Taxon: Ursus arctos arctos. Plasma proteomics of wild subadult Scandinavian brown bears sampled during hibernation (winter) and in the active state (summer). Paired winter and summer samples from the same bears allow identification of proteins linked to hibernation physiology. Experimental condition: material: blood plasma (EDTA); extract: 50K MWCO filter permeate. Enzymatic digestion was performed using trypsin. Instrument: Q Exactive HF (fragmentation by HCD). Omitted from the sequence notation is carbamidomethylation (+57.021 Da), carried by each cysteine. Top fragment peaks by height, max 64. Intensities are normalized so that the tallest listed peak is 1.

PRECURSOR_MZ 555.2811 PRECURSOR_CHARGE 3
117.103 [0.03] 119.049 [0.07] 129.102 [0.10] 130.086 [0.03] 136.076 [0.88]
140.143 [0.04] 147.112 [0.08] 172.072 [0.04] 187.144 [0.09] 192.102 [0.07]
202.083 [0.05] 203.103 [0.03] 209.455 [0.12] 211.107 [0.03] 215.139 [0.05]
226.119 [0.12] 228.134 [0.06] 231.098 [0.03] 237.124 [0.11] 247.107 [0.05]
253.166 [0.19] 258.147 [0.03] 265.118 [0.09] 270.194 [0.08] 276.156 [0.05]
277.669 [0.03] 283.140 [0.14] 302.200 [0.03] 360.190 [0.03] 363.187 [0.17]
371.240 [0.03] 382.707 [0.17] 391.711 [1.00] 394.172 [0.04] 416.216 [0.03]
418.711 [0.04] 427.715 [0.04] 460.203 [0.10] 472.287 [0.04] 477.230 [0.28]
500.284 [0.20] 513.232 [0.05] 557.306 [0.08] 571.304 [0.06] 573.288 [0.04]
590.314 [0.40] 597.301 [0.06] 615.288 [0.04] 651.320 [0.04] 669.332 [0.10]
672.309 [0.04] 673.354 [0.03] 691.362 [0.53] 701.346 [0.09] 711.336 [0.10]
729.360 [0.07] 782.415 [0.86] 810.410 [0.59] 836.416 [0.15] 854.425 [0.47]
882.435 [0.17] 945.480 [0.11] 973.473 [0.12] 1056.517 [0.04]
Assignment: LRTEGD(-h2o)GVYTLNSEK
Confidence in the match: 85%
Other candidates: something unlisted (prob. 15%)
Modified residues: dehydration on D6
Elemental formula: C71H114N20O26
Precursor error: +0.1 ppm
Explained intensity: 71%
Bonds covered: 12 of 14
Observed mass: 1662.821 Da
Ions assigned:
117.103 [0.03](unassigned) 119.049 [0.07](unassigned) 129.102 [0.10](y1-H2O) 130.086 [0.03](y1-NH3) 136.076 [0.88](imm. Y)
140.143 [0.04](unassigned) 147.112 [0.08](y1) 172.072 [0.04](unassigned) 187.144 [0.09](TL-CO internal) 192.102 [0.07](unassigned)
202.083 [0.05](NS internal) 203.103 [0.03](TE-CO internal) 209.455 [0.12](unassigned) 211.107 [0.03](unassigned) 215.139 [0.05](TL internal)
226.119 [0.12](unassigned) 228.134 [0.06](LN internal) 231.098 [0.03](TE internal) 237.124 [0.11](YT-CO internal) 247.107 [0.05](YT-H2O internal)
253.166 [0.19](b2-NH3) 258.147 [0.03](y2-H2O) 265.118 [0.09](YT internal) 270.194 [0.08](b2) 276.156 [0.05](y2)
277.669 [0.03](unassigned) 283.140 [0.14](unassigned) 302.200 [0.03](unassigned) 360.190 [0.03](unassigned) 363.187 [0.17](y3)
371.240 [0.03](b3) 382.707 [0.17](unassigned) 391.711 [1.00](unassigned) 394.172 [0.04](unassigned) 416.216 [0.03](TLNS internal)
418.711 [0.04](y7-H2O++) 427.715 [0.04](y7++) 460.203 [0.10](y4-NH3) 472.287 [0.04](a4) 477.230 [0.28](y4)
500.284 [0.20](b4) 513.232 [0.05](unassigned) 557.306 [0.08](b5) 571.304 [0.06](unassigned) 573.288 [0.04](y5-NH3)
590.314 [0.40](y5) 597.301 [0.06](unassigned) 615.288 [0.04](unassigned) 651.320 [0.04](b12++) 669.332 [0.10](unassigned)
672.309 [0.04](unassigned) 673.354 [0.03](y6-H2O) 691.362 [0.53](y6) 701.346 [0.09](unassigned) 711.336 [0.10](b7)
729.360 [0.07](unassigned) 782.415 [0.86](a8) 810.410 [0.59](b8) 836.416 [0.15](y7-H2O) 854.425 [0.47](y7)
882.435 [0.17](unassigned) 945.480 [0.11](a9) 973.473 [0.12](b9) 1056.517 [0.04](b10-H2O)